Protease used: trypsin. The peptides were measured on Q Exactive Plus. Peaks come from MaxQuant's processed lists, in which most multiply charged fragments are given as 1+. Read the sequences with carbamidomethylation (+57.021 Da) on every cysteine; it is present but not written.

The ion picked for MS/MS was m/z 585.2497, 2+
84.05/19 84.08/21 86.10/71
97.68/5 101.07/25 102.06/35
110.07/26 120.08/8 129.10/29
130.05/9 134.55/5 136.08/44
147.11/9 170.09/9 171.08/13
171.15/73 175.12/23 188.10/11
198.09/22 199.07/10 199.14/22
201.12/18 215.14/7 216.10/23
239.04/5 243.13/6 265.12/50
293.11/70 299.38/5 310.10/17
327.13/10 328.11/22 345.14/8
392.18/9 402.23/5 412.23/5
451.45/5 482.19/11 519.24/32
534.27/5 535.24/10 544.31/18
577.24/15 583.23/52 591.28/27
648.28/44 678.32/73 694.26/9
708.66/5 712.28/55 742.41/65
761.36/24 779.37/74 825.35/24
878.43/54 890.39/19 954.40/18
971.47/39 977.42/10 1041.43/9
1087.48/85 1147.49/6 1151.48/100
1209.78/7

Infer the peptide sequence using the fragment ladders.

Precursor at m/z 585.2497 and 2+, hence neutral mass 1168.485 Da.

y series, read from the C-terminus, starting from water plus a proton (19.018):
y1 175.12: +156.10 = R
y3 482.19: +307.07 = tentatively C(+57.02) + M(+15.99), order unknown
y4 583.23: +101.04 = T
y5 712.28: +129.05 = E
y6 825.35: +113.07 = L/I
y7 954.40: +129.05 = E
y8 1041.43: +87.03 = S
From the end of the y ladder to the whole peptide (MH+): 128.06 = Q

b ladder (N-terminus first), start = proton (1.007):
b2 216.10: +215.09 = tentatively N + T, or Q + S, order unknown
b3 345.14: +129.04 = E

Partial sequence: QSELET<gap 307.07>R. Each L may be isoleucine.

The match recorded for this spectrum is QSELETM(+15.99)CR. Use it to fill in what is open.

307.07 = M(+15.99)C(+57.02) (calculated 307.066)
Total: 1168.485 Da calculated, 1168.485 Da from the precursor.

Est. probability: 99%
Fragment ions: 84.05 immonium E-H2O, 86.10 immonium L/I, 101.07 a1, 102.06 immonium E, 175.12 y1, 188.10 a2, 198.09 b2-H2O, 199.07 b2-NH3, 216.10 b2, 327.13 b3-H2O, 328.11 b3-NH3, 345.14 b3, 482.19 y3, 519.24 y4-CH4SO, 583.23 y4, 648.28 y5-CH4SO, 694.26 y5-H2O, 712.28 y5, 761.36 y6-CH4SO, 825.35 y6, 954.40 y7, 1041.43 y8